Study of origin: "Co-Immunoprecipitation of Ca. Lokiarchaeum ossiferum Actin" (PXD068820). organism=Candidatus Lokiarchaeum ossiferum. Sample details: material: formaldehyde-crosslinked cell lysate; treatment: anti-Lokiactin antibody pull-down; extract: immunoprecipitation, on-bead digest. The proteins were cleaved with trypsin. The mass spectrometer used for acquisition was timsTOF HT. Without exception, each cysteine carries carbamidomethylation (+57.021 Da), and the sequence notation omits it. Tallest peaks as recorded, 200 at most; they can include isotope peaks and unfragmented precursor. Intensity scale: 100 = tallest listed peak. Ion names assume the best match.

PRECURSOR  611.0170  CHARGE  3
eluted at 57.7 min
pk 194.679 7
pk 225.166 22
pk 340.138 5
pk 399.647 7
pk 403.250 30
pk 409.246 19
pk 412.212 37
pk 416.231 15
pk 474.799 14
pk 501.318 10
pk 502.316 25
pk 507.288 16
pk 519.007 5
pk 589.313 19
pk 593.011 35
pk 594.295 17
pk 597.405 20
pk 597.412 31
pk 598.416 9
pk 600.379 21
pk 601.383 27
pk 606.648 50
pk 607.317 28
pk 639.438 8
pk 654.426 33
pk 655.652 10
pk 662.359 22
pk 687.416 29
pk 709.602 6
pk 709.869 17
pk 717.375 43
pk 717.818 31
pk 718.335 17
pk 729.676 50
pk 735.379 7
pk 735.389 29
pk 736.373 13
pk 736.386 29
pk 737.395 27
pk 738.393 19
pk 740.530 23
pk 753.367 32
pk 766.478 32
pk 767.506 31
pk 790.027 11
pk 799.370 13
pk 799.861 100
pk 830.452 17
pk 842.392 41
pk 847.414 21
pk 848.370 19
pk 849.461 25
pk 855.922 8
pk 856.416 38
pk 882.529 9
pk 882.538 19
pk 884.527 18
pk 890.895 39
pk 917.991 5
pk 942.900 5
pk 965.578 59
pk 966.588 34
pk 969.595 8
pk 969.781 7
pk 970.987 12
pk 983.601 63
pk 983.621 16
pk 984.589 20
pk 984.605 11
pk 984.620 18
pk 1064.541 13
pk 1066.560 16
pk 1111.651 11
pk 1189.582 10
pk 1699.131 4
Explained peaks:
589.31	y10²⁺
597.41	b5
607.32	y5
654.43	b6
717.38	y6-H2O
735.38	y6
767.51	b7
830.45	y7-H2O
882.54	b8
965.58	b9-H2O
966.59	b9-H2O iso1
1064.54	y9
Candidates: {"RITLLGLDTIQTSMLR": "fairly high"}
Precursor error: -5.7 ppm | Intensity explained: 19% | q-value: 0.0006 | From protein: ribonucleoside-triphosphate reductase (thioredoxin) (NEF87_002930, A0ABY6HT05) | Precursor neutral mass: 1830.029 Da | Residues the ladder does not order: R1-L5, T9-I10, T12-R16